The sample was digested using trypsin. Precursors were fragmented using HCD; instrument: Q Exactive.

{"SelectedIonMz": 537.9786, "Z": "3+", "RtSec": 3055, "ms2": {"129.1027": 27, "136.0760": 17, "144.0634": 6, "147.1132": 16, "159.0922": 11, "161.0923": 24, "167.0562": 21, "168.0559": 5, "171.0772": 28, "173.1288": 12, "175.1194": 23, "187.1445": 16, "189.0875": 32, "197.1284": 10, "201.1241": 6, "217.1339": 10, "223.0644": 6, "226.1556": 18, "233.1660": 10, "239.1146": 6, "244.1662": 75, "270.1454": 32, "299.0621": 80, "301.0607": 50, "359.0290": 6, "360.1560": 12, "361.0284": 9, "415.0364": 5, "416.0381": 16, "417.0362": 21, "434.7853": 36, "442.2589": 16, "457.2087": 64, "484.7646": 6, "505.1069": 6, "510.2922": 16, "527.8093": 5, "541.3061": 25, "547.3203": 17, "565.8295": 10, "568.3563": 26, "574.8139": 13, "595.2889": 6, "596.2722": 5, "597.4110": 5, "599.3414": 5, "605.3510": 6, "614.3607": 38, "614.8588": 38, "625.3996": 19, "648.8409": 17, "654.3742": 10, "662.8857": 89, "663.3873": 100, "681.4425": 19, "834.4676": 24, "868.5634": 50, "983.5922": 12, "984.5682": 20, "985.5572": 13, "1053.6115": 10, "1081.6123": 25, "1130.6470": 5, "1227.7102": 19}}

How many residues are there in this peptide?
It contains 14 residues.

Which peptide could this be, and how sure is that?
TSVPPFN[Deamidated]LRELLPK 0.99

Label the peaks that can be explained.
663.3873: y11^2 isotope, 662.8857: y11^2, 244.1662: y2, 457.2087: int. PPFN[Deamidated], 868.5634: y7, 614.8588: y10^2 isotope, 614.3607: y10^2, 434.7853: y7^2, 189.0875: b2, 270.1454: b3-H2O, 171.0772: b2-H2O, 129.1027: y1-H2O, 161.0923: a2, 1227.7102: y10, 226.1556: y2-H2O, 147.1132: y1, 442.2589: y11^3, 983.5922: y8, 360.1560: int. PFN[Deamidated], 654.3742: y11-NH3^2, 565.8295: y9^2, 605.3510: y10-H2O^2